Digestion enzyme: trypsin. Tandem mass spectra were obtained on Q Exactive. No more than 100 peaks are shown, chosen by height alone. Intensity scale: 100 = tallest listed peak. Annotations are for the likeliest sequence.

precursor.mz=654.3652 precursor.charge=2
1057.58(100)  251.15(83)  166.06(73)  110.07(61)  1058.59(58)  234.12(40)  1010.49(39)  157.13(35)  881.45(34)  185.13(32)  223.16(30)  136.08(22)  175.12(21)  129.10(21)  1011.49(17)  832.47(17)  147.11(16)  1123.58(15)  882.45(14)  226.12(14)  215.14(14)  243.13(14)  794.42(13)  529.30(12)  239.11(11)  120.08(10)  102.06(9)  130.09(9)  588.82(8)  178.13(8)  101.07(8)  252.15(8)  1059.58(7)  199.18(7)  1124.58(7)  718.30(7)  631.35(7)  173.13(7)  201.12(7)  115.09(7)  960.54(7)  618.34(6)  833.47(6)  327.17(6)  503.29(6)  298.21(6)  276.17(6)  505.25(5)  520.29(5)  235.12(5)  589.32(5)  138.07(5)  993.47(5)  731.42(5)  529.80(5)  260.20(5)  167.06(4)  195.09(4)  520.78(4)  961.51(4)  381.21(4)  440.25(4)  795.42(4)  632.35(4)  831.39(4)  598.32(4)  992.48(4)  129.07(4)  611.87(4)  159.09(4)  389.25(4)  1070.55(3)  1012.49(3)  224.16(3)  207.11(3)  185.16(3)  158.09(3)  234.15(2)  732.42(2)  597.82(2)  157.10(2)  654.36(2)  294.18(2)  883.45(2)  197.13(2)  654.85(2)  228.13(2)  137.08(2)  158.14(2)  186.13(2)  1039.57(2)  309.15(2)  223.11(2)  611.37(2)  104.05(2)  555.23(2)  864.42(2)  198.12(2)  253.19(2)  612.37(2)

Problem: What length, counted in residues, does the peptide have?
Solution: Number of residues: 11.

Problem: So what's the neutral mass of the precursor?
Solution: By the relation M = (m/z − 1.00728) × 2, M is 1306.716 Da.

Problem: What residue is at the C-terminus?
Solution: The residue is arginine (R).

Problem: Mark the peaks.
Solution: 175.12 y1 +R, 505.25 y4 +SGW, 618.34 y5 +I, 731.42 y6 +I, 832.47 y7 +T, 960.54 y8 +Q, 1057.58 y9 +P, 529.30 y9 2+, 597.82 y10 2+ +H, 251.15 b2 +IH, 158.09 y1-NH3, 1039.57 y9-H2O, 520.29 y9-H2O 2+, 588.82 y10-H2O 2+, 223.16 a2, 309.15 int. PQT-H2O, 327.17 int. PQT, 440.25 int. PQTI, 101.07 Imm-Q, 110.07 Imm-H, 159.09 Imm-W, 224.16 a2 isotope, 252.15 b2 isotope, 520.78 y9-H2O 2+ isotope, 529.80 y9 2+ isotope, 589.32 y10-H2O 2+ isotope, 732.42 y6 isotope, 833.47 y7 isotope, 1058.59 y9 isotope, 1059.58 y9 2nd isotope

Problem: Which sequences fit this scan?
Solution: IHPQTIISGWR
Confidence: 0.99

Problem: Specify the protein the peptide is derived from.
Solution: T-complex protein 1 subunit beta (Cct2, P80314), residues 121 to 131.

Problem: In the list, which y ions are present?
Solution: y1, y4, y5, y6, y7, y8, y9 and y10.